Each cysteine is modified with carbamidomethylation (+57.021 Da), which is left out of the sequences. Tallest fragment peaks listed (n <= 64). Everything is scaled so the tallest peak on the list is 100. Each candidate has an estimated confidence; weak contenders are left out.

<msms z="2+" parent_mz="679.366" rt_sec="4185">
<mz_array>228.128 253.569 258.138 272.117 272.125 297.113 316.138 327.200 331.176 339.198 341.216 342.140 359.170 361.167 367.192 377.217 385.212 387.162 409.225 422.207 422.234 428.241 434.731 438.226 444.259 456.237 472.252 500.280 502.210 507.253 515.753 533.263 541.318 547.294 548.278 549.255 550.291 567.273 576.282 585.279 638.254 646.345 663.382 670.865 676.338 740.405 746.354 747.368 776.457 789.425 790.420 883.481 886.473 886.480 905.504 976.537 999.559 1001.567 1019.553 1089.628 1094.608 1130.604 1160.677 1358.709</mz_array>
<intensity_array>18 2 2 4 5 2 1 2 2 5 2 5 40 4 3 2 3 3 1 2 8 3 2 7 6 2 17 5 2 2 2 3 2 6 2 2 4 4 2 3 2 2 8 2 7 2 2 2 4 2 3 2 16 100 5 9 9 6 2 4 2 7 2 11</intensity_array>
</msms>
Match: LNMLPIECIVR
P(correct): 99%
Chemical formula: C59H104N16O16S2
Intensity explained: 57%
Cleavages seen: 6 of 10
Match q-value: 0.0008
Order not fixed by the main ion series: L1-N2, C8-R11
Marked peaks: 228.13 is b2, 331.18 is a3, 342.14 is b3-NH3, 359.17 is b3, 434.73 is y7-H2O 2+, 444.26 is a4, 472.25 is b4, 500.28 is y8 2+, 547.29 is y4, 670.87 is parent-NH3 2+, 676.34 is y5, 789.43 is y6, 886.48 is y7, 999.56 is y8, 1130.60 is y9

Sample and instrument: Proteolysis was carried out with trypsin.